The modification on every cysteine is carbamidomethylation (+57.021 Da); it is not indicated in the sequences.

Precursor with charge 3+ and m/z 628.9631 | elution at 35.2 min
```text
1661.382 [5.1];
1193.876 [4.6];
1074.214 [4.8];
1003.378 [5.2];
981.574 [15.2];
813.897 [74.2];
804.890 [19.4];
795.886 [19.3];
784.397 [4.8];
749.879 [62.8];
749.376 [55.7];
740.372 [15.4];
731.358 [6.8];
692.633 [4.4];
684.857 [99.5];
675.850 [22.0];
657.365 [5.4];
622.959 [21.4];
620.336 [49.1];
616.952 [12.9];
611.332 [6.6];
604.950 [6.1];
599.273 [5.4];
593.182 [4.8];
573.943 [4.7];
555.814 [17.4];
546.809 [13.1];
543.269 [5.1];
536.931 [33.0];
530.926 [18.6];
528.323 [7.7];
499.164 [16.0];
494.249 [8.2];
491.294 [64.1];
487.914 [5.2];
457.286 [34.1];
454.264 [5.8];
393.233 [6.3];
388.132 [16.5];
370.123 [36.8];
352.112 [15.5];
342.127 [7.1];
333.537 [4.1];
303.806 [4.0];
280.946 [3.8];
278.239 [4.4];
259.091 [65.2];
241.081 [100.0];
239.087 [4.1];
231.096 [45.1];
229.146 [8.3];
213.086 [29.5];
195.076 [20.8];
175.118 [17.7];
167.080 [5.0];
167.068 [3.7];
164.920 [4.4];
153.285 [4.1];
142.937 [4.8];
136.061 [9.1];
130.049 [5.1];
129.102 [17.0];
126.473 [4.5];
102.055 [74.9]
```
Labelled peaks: 175.118 y1 +R, 457.286 y4 +PGK, 229.146 y4++, 528.323 y5 +A, 657.365 y6 +E, 393.233 y7++ +K, 981.574 y9 +PV, 491.294 y9++, 555.814 y10++ +E, 620.336 y11++ +E, 684.857 y12++ +E, 749.376 y13++ +E, 813.897 y14++ +E, 259.091 b2 +EE, 388.132 b3 +E, 546.809 y10-H2O++, 611.332 y11-H2O++, 675.850 y12-H2O++, 740.372 y13-H2O++, 804.890 y14-H2O++, 241.081 b2-H2O, 370.123 b3-H2O, 499.164 b4-H2O, 102.055 a1, 231.096 a2, 622.959 precursor-H2O+++, 454.264 internal-EPVK, 749.879 y13++ isotope
Assignment: EEEEEEEPVKEAPGKR
Match confidence: almost certain, 99%
Calculated monoisotopic mass: 1883.8749 Da
Matched intensity: 76%
Cleavages seen: 11 of 15
Protein's organism: Homo sapiens
Precursor neutral mass: 1883.867 Da

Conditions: Sample from Homo sapiens. Experimental condition: strain: K562; material: nuclei; treatment: UV crosslinking; dose: 0.4 J/cm2 UVC; extract: serial poly(A) RNA interactome capture; method: nanoLC-MS/MS Q Exactive Plus, data-dependent; fraction: strong anion exchange pH 4. Fragmentation was carried out by HCD.